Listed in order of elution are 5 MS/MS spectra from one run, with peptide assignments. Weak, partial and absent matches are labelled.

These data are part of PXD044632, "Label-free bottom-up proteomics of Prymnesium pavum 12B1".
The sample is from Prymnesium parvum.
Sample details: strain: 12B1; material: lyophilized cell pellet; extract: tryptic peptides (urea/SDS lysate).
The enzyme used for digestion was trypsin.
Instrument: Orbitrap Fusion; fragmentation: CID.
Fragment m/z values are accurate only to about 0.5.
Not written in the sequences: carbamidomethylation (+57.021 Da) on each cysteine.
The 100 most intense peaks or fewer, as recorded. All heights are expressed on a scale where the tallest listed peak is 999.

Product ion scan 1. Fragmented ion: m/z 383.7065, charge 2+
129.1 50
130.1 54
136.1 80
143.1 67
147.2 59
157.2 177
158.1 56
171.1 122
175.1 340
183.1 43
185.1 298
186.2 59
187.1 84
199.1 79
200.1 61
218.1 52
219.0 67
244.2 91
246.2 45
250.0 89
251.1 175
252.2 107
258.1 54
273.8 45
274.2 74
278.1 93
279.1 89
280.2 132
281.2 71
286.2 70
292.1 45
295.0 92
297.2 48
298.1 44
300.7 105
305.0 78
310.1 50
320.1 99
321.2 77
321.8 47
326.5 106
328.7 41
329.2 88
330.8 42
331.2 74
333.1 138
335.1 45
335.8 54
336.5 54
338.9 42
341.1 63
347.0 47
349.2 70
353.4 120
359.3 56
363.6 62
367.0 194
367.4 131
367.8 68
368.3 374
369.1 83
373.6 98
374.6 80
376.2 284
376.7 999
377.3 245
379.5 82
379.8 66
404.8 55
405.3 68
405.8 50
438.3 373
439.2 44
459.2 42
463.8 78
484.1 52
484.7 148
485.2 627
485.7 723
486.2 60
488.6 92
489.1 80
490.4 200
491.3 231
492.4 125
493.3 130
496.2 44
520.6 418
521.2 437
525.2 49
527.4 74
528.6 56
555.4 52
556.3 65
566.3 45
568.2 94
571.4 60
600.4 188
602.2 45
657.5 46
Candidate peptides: no reliable match

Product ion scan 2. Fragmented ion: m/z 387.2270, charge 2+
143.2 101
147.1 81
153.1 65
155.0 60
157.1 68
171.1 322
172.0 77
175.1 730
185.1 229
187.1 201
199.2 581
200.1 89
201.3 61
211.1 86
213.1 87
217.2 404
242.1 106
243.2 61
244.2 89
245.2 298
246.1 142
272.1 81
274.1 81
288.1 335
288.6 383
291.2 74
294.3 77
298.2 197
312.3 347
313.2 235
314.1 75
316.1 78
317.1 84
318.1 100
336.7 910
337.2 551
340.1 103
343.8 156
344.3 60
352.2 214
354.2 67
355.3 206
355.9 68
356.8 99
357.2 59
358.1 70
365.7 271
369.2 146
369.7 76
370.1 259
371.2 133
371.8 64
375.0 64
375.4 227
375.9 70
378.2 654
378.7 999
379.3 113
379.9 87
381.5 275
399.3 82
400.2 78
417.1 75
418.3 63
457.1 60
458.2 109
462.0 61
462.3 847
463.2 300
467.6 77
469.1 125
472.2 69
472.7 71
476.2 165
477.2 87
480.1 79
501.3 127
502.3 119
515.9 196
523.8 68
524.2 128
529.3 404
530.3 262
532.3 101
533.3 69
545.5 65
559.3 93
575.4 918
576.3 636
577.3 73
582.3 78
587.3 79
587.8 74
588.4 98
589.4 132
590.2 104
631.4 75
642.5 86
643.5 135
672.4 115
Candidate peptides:
1) TPLSSLR | fairly confident
Molecular formula: C33H60N10O11 | Monoisotopic mass: 772.4443 Da
Interpreted peaks: 171.1: a2+, 175.1: y1+, 199.2: b2+, 288.6: y5++, 294.3: b3-H2O+, 312.3: b3+, 336.7: y6++, 357.2: y3-H2O+, 375.4: y3+, 378.2: precursor-H2O++, 399.3: b4+, 462.3: y4+, 463.2: y4+ M+1, 575.4: y5+, 672.4: y6+

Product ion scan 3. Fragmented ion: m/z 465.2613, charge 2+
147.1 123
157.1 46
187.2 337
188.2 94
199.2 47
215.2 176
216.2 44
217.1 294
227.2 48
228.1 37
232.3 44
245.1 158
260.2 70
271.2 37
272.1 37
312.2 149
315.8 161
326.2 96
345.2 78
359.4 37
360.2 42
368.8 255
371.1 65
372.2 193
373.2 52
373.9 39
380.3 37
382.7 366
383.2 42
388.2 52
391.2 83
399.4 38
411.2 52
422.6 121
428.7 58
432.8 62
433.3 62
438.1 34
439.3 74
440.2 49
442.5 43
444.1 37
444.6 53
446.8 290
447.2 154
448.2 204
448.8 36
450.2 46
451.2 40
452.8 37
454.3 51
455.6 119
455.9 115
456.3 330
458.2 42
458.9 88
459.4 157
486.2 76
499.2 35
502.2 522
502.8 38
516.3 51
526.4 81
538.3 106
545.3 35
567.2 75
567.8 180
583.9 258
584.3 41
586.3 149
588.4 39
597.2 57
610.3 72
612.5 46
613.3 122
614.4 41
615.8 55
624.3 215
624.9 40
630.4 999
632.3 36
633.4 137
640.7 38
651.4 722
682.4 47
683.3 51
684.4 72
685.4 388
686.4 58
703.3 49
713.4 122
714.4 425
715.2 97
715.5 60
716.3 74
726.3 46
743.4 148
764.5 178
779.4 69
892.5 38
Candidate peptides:
1) WGALAGGGIK | fairly confident
Molecular formula: C43H68N12O11 | Monoisotopic mass: 928.5131 Da | Taxon: Prymnesium parvum
Interpreted peaks: 147.1: y1+, 260.2: y2+, 372.2: y9++, 456.3: precursor-H2O++, 499.2: b5+, 502.2: y6+, 538.3: b6-H2O+, 613.3: b7+, 614.4: b7+ M+1, 743.4: y9+

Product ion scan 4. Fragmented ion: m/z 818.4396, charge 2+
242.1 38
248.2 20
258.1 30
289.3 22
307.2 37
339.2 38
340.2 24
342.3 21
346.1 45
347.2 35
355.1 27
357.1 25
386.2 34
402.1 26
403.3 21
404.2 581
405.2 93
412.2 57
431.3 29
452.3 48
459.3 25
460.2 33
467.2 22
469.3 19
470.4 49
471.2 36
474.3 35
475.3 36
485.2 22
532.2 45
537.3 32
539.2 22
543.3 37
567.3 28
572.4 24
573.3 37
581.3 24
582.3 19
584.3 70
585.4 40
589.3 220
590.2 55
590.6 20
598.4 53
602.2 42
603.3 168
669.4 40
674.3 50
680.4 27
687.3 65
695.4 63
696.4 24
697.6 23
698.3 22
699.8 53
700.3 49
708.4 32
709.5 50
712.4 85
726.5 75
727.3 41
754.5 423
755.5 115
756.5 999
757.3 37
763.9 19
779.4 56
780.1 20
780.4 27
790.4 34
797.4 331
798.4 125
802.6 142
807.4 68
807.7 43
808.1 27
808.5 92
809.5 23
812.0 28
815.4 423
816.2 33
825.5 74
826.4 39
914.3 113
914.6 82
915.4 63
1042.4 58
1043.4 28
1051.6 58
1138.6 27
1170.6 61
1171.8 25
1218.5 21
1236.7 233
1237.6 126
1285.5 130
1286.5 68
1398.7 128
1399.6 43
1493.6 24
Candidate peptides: no confident match

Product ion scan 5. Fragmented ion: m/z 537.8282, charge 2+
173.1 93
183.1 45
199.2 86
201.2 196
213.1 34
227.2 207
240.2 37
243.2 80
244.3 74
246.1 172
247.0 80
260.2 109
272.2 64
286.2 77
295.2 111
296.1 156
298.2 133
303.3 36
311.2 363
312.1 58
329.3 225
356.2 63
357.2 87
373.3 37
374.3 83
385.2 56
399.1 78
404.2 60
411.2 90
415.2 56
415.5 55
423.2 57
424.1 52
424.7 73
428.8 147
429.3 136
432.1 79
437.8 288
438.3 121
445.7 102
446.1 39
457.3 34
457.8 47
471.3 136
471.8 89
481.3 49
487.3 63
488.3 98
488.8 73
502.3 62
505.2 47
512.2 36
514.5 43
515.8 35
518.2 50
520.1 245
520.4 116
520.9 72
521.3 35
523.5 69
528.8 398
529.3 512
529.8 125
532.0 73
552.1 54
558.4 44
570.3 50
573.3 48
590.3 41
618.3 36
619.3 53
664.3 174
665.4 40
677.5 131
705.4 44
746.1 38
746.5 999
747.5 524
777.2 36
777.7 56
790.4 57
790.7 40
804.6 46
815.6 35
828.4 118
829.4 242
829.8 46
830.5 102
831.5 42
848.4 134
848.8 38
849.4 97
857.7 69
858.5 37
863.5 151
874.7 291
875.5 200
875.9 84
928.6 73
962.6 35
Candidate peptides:
1) VTQPIYILK | leaning
Interpreted peaks: 173.1: a2+, 183.1: b2-H2O+, 201.2: b2+, 243.2: y2-NH3+, 260.2: y2+, 311.2: b3-H2O+, 329.3: b3+, 373.3: y3+, 437.8: y7++, 488.3: y8++, 529.3: precursor-H2O++, 746.5: y6+, 747.5: y6+ M+1, 815.6: b7+, 874.7: y7+, 875.5: y7+ M+1, 928.6: b8+